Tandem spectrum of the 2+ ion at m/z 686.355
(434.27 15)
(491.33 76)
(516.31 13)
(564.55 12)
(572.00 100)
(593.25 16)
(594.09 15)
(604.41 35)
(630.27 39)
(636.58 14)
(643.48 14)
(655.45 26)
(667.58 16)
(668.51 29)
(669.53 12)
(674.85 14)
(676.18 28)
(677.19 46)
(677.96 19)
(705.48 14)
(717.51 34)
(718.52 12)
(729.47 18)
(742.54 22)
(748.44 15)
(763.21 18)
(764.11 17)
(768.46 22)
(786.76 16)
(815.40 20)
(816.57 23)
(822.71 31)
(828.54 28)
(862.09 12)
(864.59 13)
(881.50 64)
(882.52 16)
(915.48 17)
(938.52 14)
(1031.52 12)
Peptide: NDPASAVLLGMQR
Estimated confidence: 99%
Mods: none
Calculated mass: 1370.6976 Da
Share of listed intensity explained: 51%
Backbone bonds with an ion: 6 of 12
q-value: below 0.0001
Precursor neutral mass: 1370.695 Da
Residues whose order the peaks leave open: N1-D2, P3-A6, M11-R13
Fragment ions:
(434.27 15) y3
(491.33 76) y4
(516.31 13) none
(564.55 12) none
(572.00 100) y11^2
(593.25 16) none
(594.09 15) none
(604.41 35) y5
(630.27 39) none
(636.58 14) none
(643.48 14) none
(655.45 26) b7
(667.58 16) none
(668.51 29) none
(669.53 12) none
(674.85 14) none
(676.18 28) none
(677.19 46) prec-H2O^2
(677.96 19) none
(705.48 14) none
(717.51 34) y6
(718.52 12) y6 iso1
(729.47 18) none
(742.54 22) none
(748.44 15) none
(763.21 18) none
(764.11 17) none
(768.46 22) b8
(786.76 16) none
(815.40 20) none
(816.57 23) y7
(822.71 31) none
(828.54 28) none
(862.09 12) none
(864.59 13) b9-NH3
(881.50 64) b9
(882.52 16) b9 iso1
(915.48 17) none
(938.52 14) b10
(1031.52 12) none

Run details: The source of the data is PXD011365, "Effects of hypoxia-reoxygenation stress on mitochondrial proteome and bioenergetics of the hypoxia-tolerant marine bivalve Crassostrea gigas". Sample organism: Magallana gigas. Sample conditions: material: gill mitochondria; extract: phosphoprotein-enriched mitochondrial proteins. Digestion enzyme: trypsin. Fragment m/z values are accurate only to about 0.5.